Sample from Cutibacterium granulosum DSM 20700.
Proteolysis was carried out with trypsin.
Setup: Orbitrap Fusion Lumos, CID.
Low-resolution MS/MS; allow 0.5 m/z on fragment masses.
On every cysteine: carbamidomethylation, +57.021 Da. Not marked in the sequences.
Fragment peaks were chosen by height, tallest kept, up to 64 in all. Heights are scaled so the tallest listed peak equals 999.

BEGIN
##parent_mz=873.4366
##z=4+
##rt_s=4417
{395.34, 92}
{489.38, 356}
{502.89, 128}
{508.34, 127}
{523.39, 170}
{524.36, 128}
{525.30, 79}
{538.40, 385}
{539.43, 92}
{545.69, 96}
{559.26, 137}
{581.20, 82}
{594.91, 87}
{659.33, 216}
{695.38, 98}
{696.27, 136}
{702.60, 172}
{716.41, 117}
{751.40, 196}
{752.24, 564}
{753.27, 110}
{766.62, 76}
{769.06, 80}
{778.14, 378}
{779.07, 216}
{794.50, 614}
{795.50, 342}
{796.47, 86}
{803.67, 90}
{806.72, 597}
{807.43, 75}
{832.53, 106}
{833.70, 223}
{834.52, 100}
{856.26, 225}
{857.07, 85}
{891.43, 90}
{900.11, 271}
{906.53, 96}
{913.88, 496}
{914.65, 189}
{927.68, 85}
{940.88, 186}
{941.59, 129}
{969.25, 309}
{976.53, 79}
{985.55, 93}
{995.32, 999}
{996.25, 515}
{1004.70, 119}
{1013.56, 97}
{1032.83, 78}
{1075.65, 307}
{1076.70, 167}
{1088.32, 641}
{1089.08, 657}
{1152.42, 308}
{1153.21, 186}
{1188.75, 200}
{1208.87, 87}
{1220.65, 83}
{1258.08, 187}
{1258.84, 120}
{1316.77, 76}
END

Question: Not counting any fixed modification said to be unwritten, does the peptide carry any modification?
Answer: No modifications to list.

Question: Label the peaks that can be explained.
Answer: y5 559.26, y8 +PHL 906.53, y9(2+) +A 489.38, y14(2+) 778.14, y16(2+) +VG 856.26, y17(2+) +D 913.88, y18(2+) +Y 995.32, y19(2+) +W 1088.32, y20(2+) +Q 1152.42, y21(2+) +I 1208.87, y24(3+) +PLA 900.11, b7 695.38, b8 +V 794.50, b9 +P 891.43, b10 +L 1004.70, b10(2+) 502.89, b11 +A 1075.65, b11(2+) 538.40, b12 +I 1188.75, b12(2+) 594.91, b13 +Q 1316.77, b14(2+) +W 752.24, b15(2+) +Y 833.70, b18(2+) +DVG 969.25, b23(2+) 1258.08, a8 766.62, a10 976.53, b17(2+) or b26(3+) 940.88, b8+i 795.50, b11+i 1076.70

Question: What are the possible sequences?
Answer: AGCHVVAVPLAIQWYDVGSFETLAPHLPDDGR
Reliability: very high

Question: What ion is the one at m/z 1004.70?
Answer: m/z 1004.70, ion b10, the first 10 residues (AGCHVVAVPL), charge 1+.

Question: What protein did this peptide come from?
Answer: Mannose-1-phosphate guanylyltransferase (H641_06955, U1EWD7), residues 256 to 287.

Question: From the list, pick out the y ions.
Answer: y5, y8, y9, y14, y16, y17, y18, y19, y20, y21 and y24.